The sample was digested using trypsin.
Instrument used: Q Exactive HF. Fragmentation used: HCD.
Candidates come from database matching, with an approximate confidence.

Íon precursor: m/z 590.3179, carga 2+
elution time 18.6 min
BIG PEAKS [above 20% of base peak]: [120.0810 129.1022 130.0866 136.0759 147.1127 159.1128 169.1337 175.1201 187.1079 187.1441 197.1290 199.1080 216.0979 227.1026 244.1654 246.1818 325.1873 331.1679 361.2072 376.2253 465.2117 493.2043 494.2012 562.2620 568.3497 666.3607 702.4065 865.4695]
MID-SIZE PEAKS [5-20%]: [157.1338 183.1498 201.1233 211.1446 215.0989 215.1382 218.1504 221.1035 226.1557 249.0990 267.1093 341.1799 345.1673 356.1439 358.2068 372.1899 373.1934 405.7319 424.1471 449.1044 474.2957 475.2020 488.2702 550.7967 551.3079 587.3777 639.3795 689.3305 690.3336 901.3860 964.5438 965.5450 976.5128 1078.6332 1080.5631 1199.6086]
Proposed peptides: {"VSQYDIIDVK": "firm"}
Chemical formula: C53H86N12O18; Monoisotopic mass: 1178.6183 Da; Explained intensity: 31%; Order taken from the database: none
Fragment annotation:
m/z 147.1127: y1
m/z 246.1818: y2
m/z 361.2072: y3
m/z 474.2957: y4
m/z 587.3777: y5
m/z 702.4065: y6
m/z 865.4695: y7
m/z 1080.5631: y9
m/z 187.1079: b2
m/z 129.1022: y1-H2O
m/z 130.0866: y1-NH3
m/z 976.5128: y8-NH3
m/z 159.1128: a2
m/z 136.0759: immonium Y